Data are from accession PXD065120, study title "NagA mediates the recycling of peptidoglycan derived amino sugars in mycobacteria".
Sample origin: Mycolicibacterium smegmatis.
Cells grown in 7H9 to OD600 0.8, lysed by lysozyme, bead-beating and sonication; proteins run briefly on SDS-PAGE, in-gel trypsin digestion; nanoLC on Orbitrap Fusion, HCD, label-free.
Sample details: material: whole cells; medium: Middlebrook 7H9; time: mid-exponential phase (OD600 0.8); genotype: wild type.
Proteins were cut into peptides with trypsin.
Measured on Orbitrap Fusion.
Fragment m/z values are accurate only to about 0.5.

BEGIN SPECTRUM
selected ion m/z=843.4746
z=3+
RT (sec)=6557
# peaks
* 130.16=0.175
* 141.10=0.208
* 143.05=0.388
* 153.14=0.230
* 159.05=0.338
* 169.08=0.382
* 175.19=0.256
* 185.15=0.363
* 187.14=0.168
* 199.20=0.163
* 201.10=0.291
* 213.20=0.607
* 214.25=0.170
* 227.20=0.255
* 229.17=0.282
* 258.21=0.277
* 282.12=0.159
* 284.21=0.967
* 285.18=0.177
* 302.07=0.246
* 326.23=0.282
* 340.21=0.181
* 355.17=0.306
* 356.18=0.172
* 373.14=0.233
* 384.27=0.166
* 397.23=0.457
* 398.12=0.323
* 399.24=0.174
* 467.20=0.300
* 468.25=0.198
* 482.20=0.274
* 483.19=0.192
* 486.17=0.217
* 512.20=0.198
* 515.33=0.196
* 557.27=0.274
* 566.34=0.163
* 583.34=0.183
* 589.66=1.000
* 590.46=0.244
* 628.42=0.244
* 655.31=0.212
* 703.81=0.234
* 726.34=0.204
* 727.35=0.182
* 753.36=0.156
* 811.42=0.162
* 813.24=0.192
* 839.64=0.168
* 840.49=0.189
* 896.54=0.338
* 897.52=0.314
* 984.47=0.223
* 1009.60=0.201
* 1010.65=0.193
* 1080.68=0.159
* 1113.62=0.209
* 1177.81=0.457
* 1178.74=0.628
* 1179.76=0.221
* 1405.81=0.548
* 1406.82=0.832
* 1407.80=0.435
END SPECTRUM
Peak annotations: y1 = 175.19; y3++ = 213.20; y4 = 482.20; y6 = 726.34; y7 = 839.64; y8 = 896.54; y9 = 1009.60; y10 = 1080.68; y11++ = 589.66; y12++ = 655.31; y13 = 1405.81; y13++ = 703.81; y14++ = 753.36; b2 = 143.05; b6 = 515.33; b7 = 628.42; b9 = 840.49; b24++ or y11 = 1177.81
Top candidate: AAADDALIVLAVPMPALGLMLGHIR (prob. 99%)
Molecular formula: C114H194N30O30S2; Calculated mass: 2527.4019 Da; Precursor mass error: +0.0 ppm; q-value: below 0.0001; Measured neutral mass: 2527.402 Da; Order not fixed by the main ion series: A3-A6, I8-V9, L10-A11, M20-L21, H23-I24